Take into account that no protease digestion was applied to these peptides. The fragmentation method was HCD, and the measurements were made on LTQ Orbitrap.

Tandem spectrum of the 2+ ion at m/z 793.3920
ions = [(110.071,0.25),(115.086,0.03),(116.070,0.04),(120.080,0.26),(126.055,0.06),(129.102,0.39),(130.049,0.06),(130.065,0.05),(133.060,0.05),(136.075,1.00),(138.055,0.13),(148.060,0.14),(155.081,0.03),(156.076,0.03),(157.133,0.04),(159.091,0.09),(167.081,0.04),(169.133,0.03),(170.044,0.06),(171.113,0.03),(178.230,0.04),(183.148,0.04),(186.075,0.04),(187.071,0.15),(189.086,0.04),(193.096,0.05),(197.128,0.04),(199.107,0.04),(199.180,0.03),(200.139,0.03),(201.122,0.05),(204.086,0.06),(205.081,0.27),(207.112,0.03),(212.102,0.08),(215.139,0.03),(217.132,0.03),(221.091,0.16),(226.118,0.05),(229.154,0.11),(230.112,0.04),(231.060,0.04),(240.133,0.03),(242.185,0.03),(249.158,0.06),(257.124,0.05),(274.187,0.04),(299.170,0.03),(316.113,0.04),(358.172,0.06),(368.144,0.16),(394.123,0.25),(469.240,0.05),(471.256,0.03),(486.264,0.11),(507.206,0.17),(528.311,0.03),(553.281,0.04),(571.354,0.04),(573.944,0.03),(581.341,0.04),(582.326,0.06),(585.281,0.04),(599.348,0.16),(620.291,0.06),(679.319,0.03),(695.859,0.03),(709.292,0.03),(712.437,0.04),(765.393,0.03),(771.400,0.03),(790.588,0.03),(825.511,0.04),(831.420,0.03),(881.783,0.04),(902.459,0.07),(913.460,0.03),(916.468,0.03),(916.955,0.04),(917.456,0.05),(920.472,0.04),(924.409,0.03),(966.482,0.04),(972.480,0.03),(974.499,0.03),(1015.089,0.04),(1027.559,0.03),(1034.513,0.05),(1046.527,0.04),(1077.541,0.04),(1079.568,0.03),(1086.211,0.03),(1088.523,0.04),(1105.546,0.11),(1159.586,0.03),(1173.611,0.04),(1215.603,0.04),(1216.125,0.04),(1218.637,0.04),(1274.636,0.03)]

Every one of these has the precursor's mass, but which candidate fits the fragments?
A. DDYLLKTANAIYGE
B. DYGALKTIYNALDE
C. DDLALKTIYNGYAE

Choice A, DDYLLKTANAIYGE. b and y ions with a match: 14 for A, 1 for B and 2 for C.

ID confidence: 0.99
Fragment assignments: y1-H2O at 130.049, immonium Y at 136.075, y1 at 148.060, y2-H2O at 187.071, y2 at 205.081, b2 at 231.060, internal-ANA at 257.124, internal-NAI at 299.170, internal-TANA at 358.172, y3 at 368.144, b3 at 394.123, b4 at 507.206, b10^2 at 553.281, b5 at 620.291, b7-H2O at 831.420, b8-H2O at 902.459, b8 at 920.472, y9 at 966.482, b9 at 1034.513, y10 at 1079.568, b10-NH3 at 1088.523, b10 at 1105.546, b11 at 1218.637